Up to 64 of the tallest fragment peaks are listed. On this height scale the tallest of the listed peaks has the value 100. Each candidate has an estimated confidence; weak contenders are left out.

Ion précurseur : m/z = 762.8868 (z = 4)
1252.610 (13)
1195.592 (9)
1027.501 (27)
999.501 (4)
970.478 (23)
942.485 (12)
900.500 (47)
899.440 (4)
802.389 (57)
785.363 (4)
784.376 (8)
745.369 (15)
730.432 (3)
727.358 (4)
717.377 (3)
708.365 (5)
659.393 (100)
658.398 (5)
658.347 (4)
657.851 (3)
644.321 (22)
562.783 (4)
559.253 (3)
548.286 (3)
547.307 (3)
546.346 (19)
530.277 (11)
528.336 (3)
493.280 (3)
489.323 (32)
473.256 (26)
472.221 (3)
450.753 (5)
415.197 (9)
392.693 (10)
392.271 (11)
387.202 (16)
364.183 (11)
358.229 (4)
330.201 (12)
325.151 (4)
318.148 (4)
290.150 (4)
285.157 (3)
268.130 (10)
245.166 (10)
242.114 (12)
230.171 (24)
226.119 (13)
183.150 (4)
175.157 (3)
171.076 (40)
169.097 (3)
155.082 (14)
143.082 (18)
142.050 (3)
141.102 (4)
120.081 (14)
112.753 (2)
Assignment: (tmt)-GADGNTGPAGPAGPLGSAGPP(ox)GFP(ox)GAP(ox)GP(ox)K(tmt)
Certainty: 70%
Observed mass: 3047.518 Da
What each peak is: 489.323 y2, 245.166 y2 2+, 546.346 y3, 659.393 y4, 330.201 y4 2+, 730.432 y5, 900.500 y7, 450.753 y7 2+, 657.851 y11 2+, 358.229 b2, 473.256 b3, 530.277 b4, 644.321 b5, 745.369 b6, 802.389 b7, 899.440 b8, 970.478 b9, 1027.501 b10, 1195.592 b12, 1252.610 b13, 528.336 y3-H2O, 727.358 b6-H2O, 784.376 b7-H2O, 785.363 b7-NH3, 717.377 a6, 942.485 a9, 999.501 a10, 141.102 internal PA-CO, 143.082 internal P(ox)G-CO, 155.082 internal GP, 169.097 internal PA, 171.076 internal P(ox)G, 226.119 internal GPA, 242.114 internal P(ox)GA, 268.130 internal GPP(ox), 318.148 internal P(ox)GF, 325.151 internal GPP(ox)G, 415.197 internal PP(ox)GF, 493.280 internal PAGPLG, 559.253 internal P(ox)GFP(ox)GA, 120.081 Imm-F, 230.171 tag ion, 658.347 y11 2+ iso1

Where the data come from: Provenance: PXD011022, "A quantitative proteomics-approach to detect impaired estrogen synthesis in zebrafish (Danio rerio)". The sample was prepared from Danio rerio. Experimental condition: material: testis; time: 21 days exposure. The proteins underwent trypsin digestion. The instrument used was Q Exactive.